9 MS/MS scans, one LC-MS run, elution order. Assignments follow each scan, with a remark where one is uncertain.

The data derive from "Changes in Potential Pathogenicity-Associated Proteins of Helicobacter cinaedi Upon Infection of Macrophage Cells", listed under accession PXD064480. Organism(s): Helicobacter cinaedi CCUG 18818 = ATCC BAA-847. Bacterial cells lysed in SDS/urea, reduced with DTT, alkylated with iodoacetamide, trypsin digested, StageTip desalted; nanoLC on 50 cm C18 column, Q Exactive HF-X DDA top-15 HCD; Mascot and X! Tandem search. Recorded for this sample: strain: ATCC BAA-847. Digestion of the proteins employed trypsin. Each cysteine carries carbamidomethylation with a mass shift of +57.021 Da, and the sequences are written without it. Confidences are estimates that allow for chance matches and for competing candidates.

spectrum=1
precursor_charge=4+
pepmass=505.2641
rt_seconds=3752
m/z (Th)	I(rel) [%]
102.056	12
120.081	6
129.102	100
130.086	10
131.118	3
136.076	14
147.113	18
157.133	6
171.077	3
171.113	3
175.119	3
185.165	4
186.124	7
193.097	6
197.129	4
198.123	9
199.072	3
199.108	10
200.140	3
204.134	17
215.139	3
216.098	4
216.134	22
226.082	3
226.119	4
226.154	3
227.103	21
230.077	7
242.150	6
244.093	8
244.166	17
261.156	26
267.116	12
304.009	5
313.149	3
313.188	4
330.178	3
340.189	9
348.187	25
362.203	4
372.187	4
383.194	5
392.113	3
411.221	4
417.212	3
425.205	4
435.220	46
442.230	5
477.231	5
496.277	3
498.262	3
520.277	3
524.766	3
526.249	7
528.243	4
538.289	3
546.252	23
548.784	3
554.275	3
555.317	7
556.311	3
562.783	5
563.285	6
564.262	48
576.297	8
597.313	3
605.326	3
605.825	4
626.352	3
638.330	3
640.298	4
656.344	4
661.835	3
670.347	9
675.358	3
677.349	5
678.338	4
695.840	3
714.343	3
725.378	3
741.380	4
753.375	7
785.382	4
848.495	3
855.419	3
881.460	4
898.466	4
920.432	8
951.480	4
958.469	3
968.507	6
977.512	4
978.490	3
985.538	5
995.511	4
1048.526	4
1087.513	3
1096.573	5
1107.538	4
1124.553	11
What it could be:
- SKPELADNLKNEIESSGGK via the M+2 peak, almost certain
Explained intensity: 68% | Cleavages seen: 17 of 18
Ions assigned: immonium E = 102.06, y1-H2O = 129.10, y1-NH3 = 130.09, y1 = 147.11, y2-H2O = 186.12, b2-H2O = 198.12, b2-NH3 = 199.11, y2 = 204.13, internal NE-CO = 216.10, b2 = 216.13, internal NE-H2O = 226.08, internal KP = 226.15, internal PE = 227.10, internal DN = 230.08, internal NE = 244.09, y3 = 261.16, b3 = 313.19, y4-H2O = 330.18, internal PEL = 340.19, y4 = 348.19, internal KNE = 372.19, internal PELA = 411.22, y5-H2O = 417.21, b4-NH3 = 425.21, y5 = 435.22, b4 = 442.23, y10 2+ = 524.77, internal PELAD = 526.25, b5-NH3 = 538.29, y6-H2O = 546.25, b5 = 555.32, y6 = 564.26, b11-NH3 2+ = 597.31, b11 2+ = 605.83, b6 = 626.35, y12 2+ = 638.33, internal PELADN = 640.30, b12-NH3 2+ = 661.84, b12 2+ = 670.35, y7 = 677.35, y13 2+ = 695.84, b7 = 741.38, b8 = 855.42, y9 = 920.43, b9-NH3 = 951.48, b9 = 968.51, y10 = 1048.53

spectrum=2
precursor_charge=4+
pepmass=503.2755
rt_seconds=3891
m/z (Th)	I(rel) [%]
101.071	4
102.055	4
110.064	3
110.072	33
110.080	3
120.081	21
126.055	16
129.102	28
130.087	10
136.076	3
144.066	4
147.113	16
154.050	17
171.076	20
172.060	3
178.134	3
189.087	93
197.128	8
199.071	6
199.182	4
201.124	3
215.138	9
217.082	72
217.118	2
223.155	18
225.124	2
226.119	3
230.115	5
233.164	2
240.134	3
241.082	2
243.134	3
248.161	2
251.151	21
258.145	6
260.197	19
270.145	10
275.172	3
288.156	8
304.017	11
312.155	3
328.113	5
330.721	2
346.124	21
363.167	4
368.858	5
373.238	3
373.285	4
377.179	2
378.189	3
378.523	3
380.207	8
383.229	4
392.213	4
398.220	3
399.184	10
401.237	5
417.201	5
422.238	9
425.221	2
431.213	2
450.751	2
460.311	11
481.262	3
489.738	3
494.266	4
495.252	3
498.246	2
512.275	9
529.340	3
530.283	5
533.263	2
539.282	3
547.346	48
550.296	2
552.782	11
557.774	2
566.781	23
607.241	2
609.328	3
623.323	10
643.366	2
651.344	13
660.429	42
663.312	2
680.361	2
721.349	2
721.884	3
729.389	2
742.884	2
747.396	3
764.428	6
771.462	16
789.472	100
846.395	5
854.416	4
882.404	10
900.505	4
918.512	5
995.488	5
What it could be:
- HLFKPENEHIITQFQK via the M+1 peak, highly likely
Explained intensity: 27% | Cleavages seen: 11 of 15
Ions assigned: immonium Q = 101.07, immonium E = 102.06, immonium H = 110.07, immonium F = 120.08, y1-H2O = 129.10, y1-NH3 = 130.09, y1 = 147.11, a2 = 223.16, b2 = 251.15, y2-NH3 = 258.15, y2 = 275.17, internal TQF = 377.18, b9 3+ = 378.19, b9 3+ isotope = 378.52, b3-H2O = 380.21, b3 = 398.22, y3 = 422.24, b7-NH3 2+ = 425.22, b8-NH3 2+ = 489.74, y12 3+ = 495.25, b8 2+ = 498.25, y4-NH3 = 533.26, y4 = 550.30, b9-H2O 2+ = 557.77, b9 2+ = 566.78, b10 2+ = 623.32, y5 = 651.34, b12-NH3 2+ = 721.88, y6-NH3 = 747.40, y6 = 764.43, b8 = 995.49

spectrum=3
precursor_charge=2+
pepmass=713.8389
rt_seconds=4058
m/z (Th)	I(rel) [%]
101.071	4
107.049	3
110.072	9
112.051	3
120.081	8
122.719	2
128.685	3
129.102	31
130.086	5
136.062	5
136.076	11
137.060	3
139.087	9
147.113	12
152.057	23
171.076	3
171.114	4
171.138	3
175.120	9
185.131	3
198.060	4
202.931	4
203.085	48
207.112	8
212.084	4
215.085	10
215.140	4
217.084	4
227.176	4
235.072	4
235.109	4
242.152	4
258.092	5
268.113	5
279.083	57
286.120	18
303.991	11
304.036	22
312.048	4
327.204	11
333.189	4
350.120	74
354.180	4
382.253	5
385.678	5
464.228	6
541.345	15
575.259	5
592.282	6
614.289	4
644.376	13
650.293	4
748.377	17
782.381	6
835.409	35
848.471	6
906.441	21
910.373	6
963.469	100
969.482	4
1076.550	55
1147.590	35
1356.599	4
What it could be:
- MM(ox)ALGASGVQMGTR via the M+1 peak, about even
- M(ox)MALGASGVQMGTR via the M+1 peak, about even
Ions assigned (first sequence): immonium Q = 101.07, internal LG = 171.11, y1 = 175.12, b2-CH4SO = 215.09, internal ALG = 242.15, b2 = 279.08, b3-CH4SO = 286.12, y3 = 333.19, b3 = 350.12, y4 = 464.23, y5-NH3 = 575.26, y5 = 592.28, y7 = 748.38, y8 = 835.41, y9 = 906.44, y10 = 963.47, y11 = 1076.55, y12 = 1147.59

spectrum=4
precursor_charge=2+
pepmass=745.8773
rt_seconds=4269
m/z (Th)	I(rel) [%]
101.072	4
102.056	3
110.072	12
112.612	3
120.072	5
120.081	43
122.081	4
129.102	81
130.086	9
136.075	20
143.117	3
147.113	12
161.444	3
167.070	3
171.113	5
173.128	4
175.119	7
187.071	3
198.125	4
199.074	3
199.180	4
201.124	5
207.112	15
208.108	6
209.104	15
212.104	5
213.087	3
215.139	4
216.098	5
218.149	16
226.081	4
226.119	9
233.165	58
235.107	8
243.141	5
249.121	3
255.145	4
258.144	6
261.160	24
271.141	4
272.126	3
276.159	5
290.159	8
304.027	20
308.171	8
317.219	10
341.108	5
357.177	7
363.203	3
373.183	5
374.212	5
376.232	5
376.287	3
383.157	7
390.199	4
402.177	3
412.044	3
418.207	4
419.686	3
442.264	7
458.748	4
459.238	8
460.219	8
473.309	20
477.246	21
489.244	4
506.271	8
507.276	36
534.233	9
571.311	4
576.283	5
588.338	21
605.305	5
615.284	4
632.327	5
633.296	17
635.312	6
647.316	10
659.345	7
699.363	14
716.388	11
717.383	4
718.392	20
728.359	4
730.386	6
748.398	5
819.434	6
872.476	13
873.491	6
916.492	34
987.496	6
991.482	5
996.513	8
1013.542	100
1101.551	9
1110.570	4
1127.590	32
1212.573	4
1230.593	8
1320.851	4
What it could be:
- FLENDGVQN(deam)GVVAK, almost certain
Explained intensity: 36% | Cleavages seen: 10 of 13
Ions assigned: immonium Q = 101.07, immonium E = 102.06, immonium F = 120.08, y1-H2O = 129.10, y1-NH3 = 130.09, y1 = 147.11, y2-NH3 = 201.12, y2 = 218.15, a2 = 233.17, b2 = 261.16, y3 = 317.22, internal LEN = 357.18, b3 = 390.20, y5 = 473.31, y6-NH3 = 571.31, y6 = 588.34, y7-NH3 = 699.36, y7 = 716.39, y9 = 872.48, y10 = 987.50, y11 = 1101.55, y12-H2O = 1212.57, y12 = 1230.59

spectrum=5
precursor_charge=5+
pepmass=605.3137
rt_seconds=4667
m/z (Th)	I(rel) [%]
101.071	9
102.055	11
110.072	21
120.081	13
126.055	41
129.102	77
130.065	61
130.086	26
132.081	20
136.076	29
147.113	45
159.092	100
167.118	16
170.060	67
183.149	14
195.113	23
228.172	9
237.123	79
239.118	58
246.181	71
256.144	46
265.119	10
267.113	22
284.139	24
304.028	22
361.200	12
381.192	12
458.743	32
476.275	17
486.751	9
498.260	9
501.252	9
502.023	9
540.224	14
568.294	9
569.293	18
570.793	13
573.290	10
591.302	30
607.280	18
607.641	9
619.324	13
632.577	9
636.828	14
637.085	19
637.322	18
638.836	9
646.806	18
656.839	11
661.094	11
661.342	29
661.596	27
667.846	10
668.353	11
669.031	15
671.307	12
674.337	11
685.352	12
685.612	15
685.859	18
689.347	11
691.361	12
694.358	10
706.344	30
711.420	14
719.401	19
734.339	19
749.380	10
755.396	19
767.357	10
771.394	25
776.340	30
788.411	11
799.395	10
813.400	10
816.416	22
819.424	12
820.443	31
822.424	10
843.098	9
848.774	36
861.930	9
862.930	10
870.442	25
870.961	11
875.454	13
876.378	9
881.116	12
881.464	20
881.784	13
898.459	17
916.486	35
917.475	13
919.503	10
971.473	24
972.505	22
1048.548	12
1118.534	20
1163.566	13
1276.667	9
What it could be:
- WPPPPPTEDHKVVHQLDEVTKDTEVK via the M+1 peak, almost certain
Explained intensity: 36% | Cleavages seen: 17 of 25
Ions assigned: immonium Q = 101.07, immonium E = 102.06, immonium H = 110.07, y1-H2O = 129.10, y1-NH3 = 130.09, y1 = 147.11, immonium W = 159.09, y2-H2O = 228.17, y2 = 246.18, a2 = 256.14, b2 = 284.14, b3 = 381.19, y4 = 476.28, y5-H2O = 573.29, y5 = 591.30, y11 2+ = 638.84, y17 3+ = 669.03, b12 2+ = 691.36, y12-NH3 2+ = 694.36, y6 = 719.40, b7-H2O = 755.40, y13 2+ = 771.39, y21 3+ = 816.42, y7 = 820.44, y22 3+ = 848.77, y23 3+ = 881.12, y8 = 919.50, y9 = 1048.55, y10 = 1163.57, y11 = 1276.67

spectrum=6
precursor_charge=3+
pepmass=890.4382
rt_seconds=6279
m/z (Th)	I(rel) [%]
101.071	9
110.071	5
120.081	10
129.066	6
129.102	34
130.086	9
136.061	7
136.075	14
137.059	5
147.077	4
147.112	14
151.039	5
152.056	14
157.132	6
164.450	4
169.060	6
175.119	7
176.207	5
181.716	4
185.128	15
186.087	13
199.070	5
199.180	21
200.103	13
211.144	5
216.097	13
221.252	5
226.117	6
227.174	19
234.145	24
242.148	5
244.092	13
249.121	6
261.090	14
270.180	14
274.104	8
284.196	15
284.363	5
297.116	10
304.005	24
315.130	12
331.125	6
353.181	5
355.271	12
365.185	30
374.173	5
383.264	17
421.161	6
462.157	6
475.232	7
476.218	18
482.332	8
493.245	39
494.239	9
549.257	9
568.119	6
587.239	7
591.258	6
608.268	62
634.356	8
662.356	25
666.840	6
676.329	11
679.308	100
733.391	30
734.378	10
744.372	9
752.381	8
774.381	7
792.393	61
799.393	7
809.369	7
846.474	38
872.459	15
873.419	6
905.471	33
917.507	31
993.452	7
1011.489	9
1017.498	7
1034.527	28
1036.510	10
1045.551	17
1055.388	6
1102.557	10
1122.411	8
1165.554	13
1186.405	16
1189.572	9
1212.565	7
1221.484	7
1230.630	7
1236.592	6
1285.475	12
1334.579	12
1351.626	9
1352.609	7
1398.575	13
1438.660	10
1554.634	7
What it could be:
- KYEQIALAQGQSDAMELIAN(deam)QMSK via the M+1 peak, highly likely
Explained intensity: 67% | Cleavages seen: 19 of 23
Ions assigned: immonium Q = 101.07, y1-H2O = 129.10, y1-NH3 = 130.09, immonium Y = 136.08, y1 = 147.11, internal IA-CO = 157.13, internal IA = 185.13, internal QG = 186.09, internal LI-CO = 199.18, internal AQ = 200.10, internal QS = 216.10, internal LI = 227.17, y2 = 234.15, internal QI = 242.15, internal N(deam)Q = 244.09, internal ME = 261.09, internal SDA = 274.10, internal AN(deam)Q = 315.13, internal QSD = 331.13, y3 = 365.19, internal MEL = 374.17, y4-H2O = 475.23, y4-NH3 = 476.22, y4 = 493.25, b4 = 549.26, y5 = 608.27, a5 = 634.36, b5 = 662.36, y6 = 679.31, b6 = 733.39, b14 2+ = 752.38, y7-H2O = 774.38, y7 = 792.39, b15-NH3 2+ = 809.37, b7 = 846.47, b16-H2O 2+ = 873.42, y8 = 905.47, b8 = 917.51, y9-NH3 = 1017.50, y9 = 1034.53, b9 = 1045.55, y10 = 1165.55, b11 = 1230.63, y11 = 1236.59, y12-NH3 = 1334.58, y12 = 1351.63, y13 = 1438.66

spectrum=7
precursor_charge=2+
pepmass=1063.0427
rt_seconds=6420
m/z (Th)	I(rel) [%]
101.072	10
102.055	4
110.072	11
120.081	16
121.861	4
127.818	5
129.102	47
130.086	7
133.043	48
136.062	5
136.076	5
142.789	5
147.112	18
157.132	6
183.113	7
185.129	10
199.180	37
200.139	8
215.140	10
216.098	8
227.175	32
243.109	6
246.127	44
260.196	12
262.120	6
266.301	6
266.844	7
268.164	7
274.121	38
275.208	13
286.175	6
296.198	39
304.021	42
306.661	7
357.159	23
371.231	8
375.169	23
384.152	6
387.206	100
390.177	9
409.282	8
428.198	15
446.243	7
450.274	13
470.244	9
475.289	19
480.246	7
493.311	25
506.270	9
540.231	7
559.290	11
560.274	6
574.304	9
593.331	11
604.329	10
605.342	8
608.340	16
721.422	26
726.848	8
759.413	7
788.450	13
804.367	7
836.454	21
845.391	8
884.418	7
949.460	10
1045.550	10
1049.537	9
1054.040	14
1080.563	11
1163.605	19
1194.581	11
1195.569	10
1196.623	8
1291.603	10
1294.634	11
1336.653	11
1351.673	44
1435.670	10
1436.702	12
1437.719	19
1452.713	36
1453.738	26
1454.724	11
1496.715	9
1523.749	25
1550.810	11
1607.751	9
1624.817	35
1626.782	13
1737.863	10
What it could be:
- LICITATGMNNVDLDFAKK via the M+1 peak, almost certain
Explained intensity: 49% | Cleavages seen: 14 of 18
Ions assigned: immonium F = 120.08, y1-H2O = 129.10, y1-NH3 = 130.09, immonium C(cam) = 133.04, y1 = 147.11, a2 = 199.18, b2 = 227.18, internal ITA-H2O = 268.16, y2 = 275.21, internal ITA = 286.18, internal CIT-H2O = 357.16, internal CIT = 375.17, b3 = 387.21, y4 = 493.31, y5 = 608.34, y6 = 721.42, y7 = 836.45, y17 2+ = 949.46, precursor-NH3 2+ = 1054.04, y10 = 1163.61, y11 = 1294.63, y12 = 1351.67, y13-NH3 = 1435.67, y13 = 1452.71, y14 = 1523.75, y15-NH3 = 1607.75, y15 = 1624.82, y16 = 1737.86

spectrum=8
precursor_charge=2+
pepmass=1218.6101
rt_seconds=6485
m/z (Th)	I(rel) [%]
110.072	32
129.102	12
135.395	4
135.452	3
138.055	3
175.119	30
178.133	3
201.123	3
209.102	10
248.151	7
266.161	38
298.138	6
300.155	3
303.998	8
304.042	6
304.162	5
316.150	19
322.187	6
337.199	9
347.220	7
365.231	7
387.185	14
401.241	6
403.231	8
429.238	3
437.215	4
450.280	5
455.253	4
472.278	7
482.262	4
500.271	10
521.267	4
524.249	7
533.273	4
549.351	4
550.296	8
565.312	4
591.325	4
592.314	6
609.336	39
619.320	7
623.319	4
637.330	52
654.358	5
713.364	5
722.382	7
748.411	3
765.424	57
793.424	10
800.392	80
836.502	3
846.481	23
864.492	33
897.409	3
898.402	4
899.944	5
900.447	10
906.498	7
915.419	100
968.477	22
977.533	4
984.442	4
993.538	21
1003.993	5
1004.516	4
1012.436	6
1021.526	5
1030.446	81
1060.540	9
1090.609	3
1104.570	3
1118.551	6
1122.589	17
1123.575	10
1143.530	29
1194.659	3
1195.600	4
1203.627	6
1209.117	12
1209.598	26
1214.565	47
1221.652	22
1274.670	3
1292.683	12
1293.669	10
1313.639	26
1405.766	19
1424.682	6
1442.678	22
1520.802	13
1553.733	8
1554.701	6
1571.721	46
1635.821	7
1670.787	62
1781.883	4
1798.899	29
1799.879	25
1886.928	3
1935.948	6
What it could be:
- LSDLAHKVEEVALN(deam)DSYFVER via the M+1 peak, highly likely
Explained intensity: 84% | Cleavages seen: 19 of 20
Ions assigned: immonium H = 110.07, y1 = 175.12, b2 = 201.12, internal AH = 209.10, internal HK = 266.16, b3-H2O = 298.14, internal DLA = 300.16, y2 = 304.16, b3 = 316.15, internal LAH = 322.19, internal AHK = 337.20, internal HKV = 365.23, internal SDLA = 387.19, a4 = 401.24, y3 = 403.23, b4 = 429.24, internal DLAH = 437.22, internal LAHK = 450.28, a5 = 472.28, b5-H2O = 482.26, b5 = 500.27, y4-NH3 = 533.27, y4 = 550.30, a6 = 609.34, b6-H2O = 619.32, b6 = 637.33, y5 = 713.36, b7 = 765.42, y6 = 800.39, a8 = 836.50, b8-H2O = 846.48, b8 = 864.49, y7-H2O = 897.41, y7-NH3 = 898.40, y15 2+ = 899.94, y15 2+ isotope = 900.45, y7 = 915.42, y16 2+ = 968.48, b9 = 993.54, y17 2+ = 1003.99, y8-H2O = 1012.44, y8 = 1030.45, y18 2+ = 1060.54, b10-H2O = 1104.57, b10 = 1122.59, y9 = 1143.53, b11-H2O = 1203.63, precursor-NH3 2+ = 1209.60, y10 = 1214.57, b11 = 1221.65, b12-H2O = 1274.67, b12 = 1292.68, y11 = 1313.64, b13 = 1405.77, y12 = 1442.68, b14 = 1520.80, y13-NH3 = 1554.70, y13 = 1571.72, b15 = 1635.82, y14 = 1670.79, y15 = 1798.90, y16 = 1935.95

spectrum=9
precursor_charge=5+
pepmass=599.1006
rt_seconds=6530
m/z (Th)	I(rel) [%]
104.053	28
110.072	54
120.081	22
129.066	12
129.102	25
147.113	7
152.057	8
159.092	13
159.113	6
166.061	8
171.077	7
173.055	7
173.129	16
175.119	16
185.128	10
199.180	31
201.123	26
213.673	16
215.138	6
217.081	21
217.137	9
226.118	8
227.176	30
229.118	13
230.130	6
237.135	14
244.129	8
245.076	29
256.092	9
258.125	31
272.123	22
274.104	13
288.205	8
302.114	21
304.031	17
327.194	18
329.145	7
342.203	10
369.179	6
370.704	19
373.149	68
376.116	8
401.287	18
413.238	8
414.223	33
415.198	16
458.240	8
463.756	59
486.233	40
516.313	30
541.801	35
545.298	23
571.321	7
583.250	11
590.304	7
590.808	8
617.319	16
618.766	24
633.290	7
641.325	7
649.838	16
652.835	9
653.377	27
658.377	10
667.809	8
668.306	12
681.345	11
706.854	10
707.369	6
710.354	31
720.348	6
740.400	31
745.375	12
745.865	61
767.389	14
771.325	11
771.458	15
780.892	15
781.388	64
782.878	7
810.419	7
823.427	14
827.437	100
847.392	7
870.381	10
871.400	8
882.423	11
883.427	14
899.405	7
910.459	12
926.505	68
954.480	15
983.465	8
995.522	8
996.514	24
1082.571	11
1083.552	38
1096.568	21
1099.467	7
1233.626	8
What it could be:
- ILVHEN(deam)EFIHAGEAMTDGVVSSHDILR via the M+1 peak, highly likely
Explained intensity: 56% | Cleavages seen: 18 of 26
Ions assigned: immonium M = 104.05, immonium H = 110.07, immonium F = 120.08, internal AG = 129.07, internal DG = 173.06, y1 = 175.12, a2 = 199.18, internal DI-CO = 201.12, internal TD = 217.08, b2 = 227.18, internal DI = 229.12, internal VH = 237.14, internal EN(deam) = 245.08, internal TDG-H2O = 256.09, internal DGV = 272.12, internal TDG = 274.10, y2 = 288.21, internal AGEA = 329.15, internal DIL = 342.20, y6 2+ = 370.70, y3 = 401.29, y7 2+ = 414.22, y8 2+ = 463.76, y4 = 516.31, y10 2+ = 541.80, y11-H2O 2+ = 590.30, y11-H2O 2+ isotope = 590.81, b10 2+ = 617.32, y12-NH3 2+ = 641.33, y12 2+ = 649.84, b11 2+ = 652.84, y5 = 653.38, b12 2+ = 681.35, b6 = 707.37, y6 = 740.40, b13 2+ = 745.87, b14 2+ = 781.39, y7 = 827.44, y8 = 926.51, b9 = 1096.57, b10 = 1233.63